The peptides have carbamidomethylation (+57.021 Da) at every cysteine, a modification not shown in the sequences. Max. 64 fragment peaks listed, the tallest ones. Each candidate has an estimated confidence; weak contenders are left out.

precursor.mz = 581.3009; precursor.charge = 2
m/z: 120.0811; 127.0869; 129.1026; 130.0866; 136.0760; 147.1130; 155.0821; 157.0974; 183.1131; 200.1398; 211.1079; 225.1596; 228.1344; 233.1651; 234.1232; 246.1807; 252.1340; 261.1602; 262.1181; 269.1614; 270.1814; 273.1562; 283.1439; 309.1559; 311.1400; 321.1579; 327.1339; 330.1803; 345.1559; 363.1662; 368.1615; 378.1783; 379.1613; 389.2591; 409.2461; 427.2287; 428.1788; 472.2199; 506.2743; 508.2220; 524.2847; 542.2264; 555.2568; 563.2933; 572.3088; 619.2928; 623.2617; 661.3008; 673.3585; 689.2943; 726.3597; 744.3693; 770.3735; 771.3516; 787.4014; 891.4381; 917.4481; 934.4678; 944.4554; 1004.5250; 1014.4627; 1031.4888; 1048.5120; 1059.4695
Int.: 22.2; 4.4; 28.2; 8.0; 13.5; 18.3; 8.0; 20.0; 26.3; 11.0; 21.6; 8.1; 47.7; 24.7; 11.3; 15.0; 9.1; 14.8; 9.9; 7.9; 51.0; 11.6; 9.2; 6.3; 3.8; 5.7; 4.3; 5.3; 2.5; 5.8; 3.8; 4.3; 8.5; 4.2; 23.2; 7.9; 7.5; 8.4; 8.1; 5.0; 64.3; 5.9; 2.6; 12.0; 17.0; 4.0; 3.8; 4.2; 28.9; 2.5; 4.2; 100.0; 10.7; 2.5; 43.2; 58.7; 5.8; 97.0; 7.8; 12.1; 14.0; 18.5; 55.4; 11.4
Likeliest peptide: LNFNTYYVK
Estimated probability: 99%
Theoretical neutral mass: 1160.5866 Da | Matched intensity: 50% | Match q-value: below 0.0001 | Observed mass: 1160.587 Da | Residues whose order the peaks leave open: none
Peak identities:
* 120.0811 = imm. F
* 129.1026 = y1-H2O
* 130.0866 = y1-NH3
* 136.0760 = imm. Y
* 147.1130 = y1
* 200.1398 = a2
* 211.1079 = b2-NH3
* 228.1344 = b2
* 234.1232 = internal NF-CO
* 246.1807 = y2
* 262.1181 = internal NF
* 327.1339 = internal YY
* 345.1559 = internal FNT-H2O
* 363.1662 = internal FNT
* 379.1613 = internal NTY
* 409.2461 = y3
* 428.1788 = internal TYY
* 472.2199 = b4-NH3
* 542.2264 = internal NTYY
* 572.3088 = y4
* 673.3585 = y5
* 770.3735 = y6-NH3
* 787.4014 = y6
* 917.4481 = y7-NH3
* 934.4678 = y7
* 1031.4888 = y8-NH3
* 1048.5120 = y8

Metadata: The study's record names Spodoptera frugiperda and Trichoplusia ni. Proteins were digested with trypsin. Multiply charged fragments may be listed at their singly charged m/z, since the data were charge-deconvoluted.